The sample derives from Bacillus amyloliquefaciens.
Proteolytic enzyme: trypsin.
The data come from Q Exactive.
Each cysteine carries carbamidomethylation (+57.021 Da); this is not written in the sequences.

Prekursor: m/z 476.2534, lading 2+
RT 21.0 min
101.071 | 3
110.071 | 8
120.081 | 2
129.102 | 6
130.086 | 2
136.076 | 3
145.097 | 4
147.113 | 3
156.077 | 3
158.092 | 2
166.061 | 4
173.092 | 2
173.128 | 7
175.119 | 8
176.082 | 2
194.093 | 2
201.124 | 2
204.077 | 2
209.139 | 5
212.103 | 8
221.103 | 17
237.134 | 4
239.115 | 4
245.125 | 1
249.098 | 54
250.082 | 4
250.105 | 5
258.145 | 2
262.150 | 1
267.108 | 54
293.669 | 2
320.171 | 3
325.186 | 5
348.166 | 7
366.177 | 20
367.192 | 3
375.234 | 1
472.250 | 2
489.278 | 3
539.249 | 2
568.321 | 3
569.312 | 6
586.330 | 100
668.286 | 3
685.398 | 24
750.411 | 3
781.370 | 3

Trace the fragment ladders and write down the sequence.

The neutral mass calculated from the precursor m/z 476.2534 and charge 2+ is 950.492 Da.

Start at 19.018 (water plus a proton) and follow the y series from the C-terminus:
y1 175.119: +156.101 = R
y2 262.150: +87.031 = S
y3 375.234: +113.084 = L/I
y4 489.278: +114.044 = N
y5 586.330: +97.052 = P
y6 685.398: +99.068 = V
Taking the last y ion from MH+ leaves 266.10 = a gap that fits E + H (order open)

b ladder as read from the N-terminus, with a proton (1.007) as the base:
b2 267.108: +266.101 = a gap that fits E + H (order open)
b3 366.177: +99.069 = V

So far the sequence reads {266.101}VPNLSR, with masses in place of the unread parts. I and L are not distinguished.

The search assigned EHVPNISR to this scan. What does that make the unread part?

266.101 = EH (calculated 266.102)
Whole peptide: calculated 950.493 Da, measured 950.492.

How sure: 99%
Ions assigned: 110.071 = H immonium, 158.092 = y1-NH3+, 173.128 = int. IS-CO, 175.119 = y1+, 201.124 = int. IS, 209.139 = int. HV-CO, 212.103 = int. PN, 237.134 = int. HV, 239.115 = a2+, 245.125 = y2-NH3+, 249.098 = b2-H2O+, 262.150 = y2+, 267.108 = b2+, 293.669 = y5++, 325.186 = int. PNI, 348.166 = b3-H2O+, 366.177 = b3+, 375.234 = y3+, 472.250 = y4-NH3+, 489.278 = y4+, 568.321 = y5-H2O+, 586.330 = y5+, 685.398 = y6+